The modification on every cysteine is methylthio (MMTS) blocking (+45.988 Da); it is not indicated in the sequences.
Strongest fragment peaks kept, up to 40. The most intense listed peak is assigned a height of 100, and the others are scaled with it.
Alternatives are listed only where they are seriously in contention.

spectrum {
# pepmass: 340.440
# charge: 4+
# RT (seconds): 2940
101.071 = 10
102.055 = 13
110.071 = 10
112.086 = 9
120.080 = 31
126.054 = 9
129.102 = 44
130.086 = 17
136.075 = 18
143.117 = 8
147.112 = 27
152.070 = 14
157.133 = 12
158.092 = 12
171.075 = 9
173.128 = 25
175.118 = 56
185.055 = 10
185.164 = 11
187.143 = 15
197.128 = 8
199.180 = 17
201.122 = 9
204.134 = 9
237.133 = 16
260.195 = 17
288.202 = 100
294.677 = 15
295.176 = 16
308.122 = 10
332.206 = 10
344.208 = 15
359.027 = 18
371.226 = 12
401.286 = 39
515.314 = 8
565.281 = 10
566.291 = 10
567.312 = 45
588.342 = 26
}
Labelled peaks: 175.118 (y1 +R) | 288.202 (y2 +L) | 401.286 (y3 +L) | 158.092 (y1-NH3) | 171.075 (b3-H2O++) | 112.086 (immonium R-NH3)
Assignment: DDKRPASTSLLR
Certainty: highly likely, 90%
Modifications: none | Calculated mass: 1357.7314 Da | Intensity explained: 29% | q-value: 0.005 | From protein: Mitofusin FZO1 (FZO1, P38297) | Position in protein: 292-303 | Neutral mass: 1357.731 Da | Stretches of unproven order: D1-S9

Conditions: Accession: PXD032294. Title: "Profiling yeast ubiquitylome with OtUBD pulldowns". Sample origin: Saccharomyces cerevisiae. Recorded for this sample: material: whole cell lysate, affinity pulldown eluate; medium: YPD; time: mid-exponential phase. Peptides were produced with trypsin as the protease. For these measurements the instrument was Q Exactive.